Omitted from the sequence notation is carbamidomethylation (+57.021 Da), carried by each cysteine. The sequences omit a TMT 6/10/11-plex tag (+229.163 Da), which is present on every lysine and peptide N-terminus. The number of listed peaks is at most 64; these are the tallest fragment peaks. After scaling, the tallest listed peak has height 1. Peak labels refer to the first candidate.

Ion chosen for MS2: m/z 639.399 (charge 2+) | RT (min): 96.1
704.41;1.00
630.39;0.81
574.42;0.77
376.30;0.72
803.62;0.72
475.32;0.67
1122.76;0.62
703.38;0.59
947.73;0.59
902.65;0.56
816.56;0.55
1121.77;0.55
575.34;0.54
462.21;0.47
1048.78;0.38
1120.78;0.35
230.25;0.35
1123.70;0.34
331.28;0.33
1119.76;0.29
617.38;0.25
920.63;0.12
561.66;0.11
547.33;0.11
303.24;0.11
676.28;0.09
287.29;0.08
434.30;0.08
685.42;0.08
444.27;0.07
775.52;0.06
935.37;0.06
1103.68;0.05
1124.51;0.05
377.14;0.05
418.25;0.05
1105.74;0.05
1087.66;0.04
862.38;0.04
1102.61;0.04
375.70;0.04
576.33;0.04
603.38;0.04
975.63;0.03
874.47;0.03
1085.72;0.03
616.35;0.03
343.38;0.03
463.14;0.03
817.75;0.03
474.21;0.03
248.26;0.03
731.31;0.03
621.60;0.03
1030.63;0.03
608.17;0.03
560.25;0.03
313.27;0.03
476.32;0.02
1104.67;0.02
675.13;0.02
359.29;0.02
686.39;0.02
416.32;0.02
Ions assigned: {"y1 +K": 376.30, "y2 +V": 475.32, "y3 +V": 574.42, "y4 +E": 703.38, "y5 +L": 816.56, "y6 +M": 947.73, "b1 +T": 331.28, "b2 +M": 462.21, "b4 +LE": 704.41, "b6 +VV": 902.65, "y1-NH3": 359.29, "y4-H2O": 685.42, "b2-H2O": 444.27, "a1": 303.24, "a2": 434.30, "a3": 547.33, "a5": 775.52, "p-H2O²⁺": 630.39, "y1 13C": 377.14, "b2 13C": 463.14, "y2 13C": 476.32, "y5 13C": 817.75}
Proposed peptides: {"TMLEVVK": "very high, 99%"}
Theoretical neutral mass: 1276.7830 Da | Cleavages seen: 6 of 6 | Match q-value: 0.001 | Order taken from the database: none

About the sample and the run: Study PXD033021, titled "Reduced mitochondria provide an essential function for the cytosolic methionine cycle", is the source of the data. Sample from Paratrimastix pyriformis. Recorded for this sample: material: cells; tmt channels: differential centrifugation subcellular fractions (LOPIT). Digestion: trypsin. Tandem mass spectra were obtained on Orbitrap Fusion by means of CID fragmentation. Fragment m/z values are accurate only to about 0.5.